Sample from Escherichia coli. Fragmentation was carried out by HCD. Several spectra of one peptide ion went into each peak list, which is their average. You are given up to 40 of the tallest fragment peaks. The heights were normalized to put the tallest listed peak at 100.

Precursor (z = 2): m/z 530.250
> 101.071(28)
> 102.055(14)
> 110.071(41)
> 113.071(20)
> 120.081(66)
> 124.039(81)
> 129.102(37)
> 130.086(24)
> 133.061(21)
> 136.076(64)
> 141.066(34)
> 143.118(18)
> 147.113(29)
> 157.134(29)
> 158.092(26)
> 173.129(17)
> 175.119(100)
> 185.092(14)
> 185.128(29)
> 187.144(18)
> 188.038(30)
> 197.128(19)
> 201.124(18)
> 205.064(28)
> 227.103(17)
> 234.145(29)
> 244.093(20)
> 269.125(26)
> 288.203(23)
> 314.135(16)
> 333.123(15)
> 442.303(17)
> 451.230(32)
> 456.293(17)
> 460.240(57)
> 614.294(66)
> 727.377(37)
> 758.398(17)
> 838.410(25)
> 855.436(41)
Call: GM(ox)QLYFER (0.99)
Modifications: oxidation on M2 | Elemental formula: C47H70N12O14S | Calculated mass: 1058.4855 Da | Intensity explained: 48% | Cleavages seen: 5 of 7 | Protein: Aminopeptidase N (pepN, P04825) | Position in protein: 403-410 | Order taken from the database: G1-M2, F6-E7
Peaks accounted for: imm Q at 101.071 | imm E at 102.055 | imm F at 120.081 | imm Y at 136.076 | b2-CH4SO at 141.066 | y1-NH3 at 158.092 | y1 at 175.119 | b2 at 205.064 | b3-CH4SO at 269.125 | b3 at 333.123 | y3 at 451.230 | y4 at 614.294 | y5 at 727.377 | y6-NH3 at 838.410 | y6 at 855.436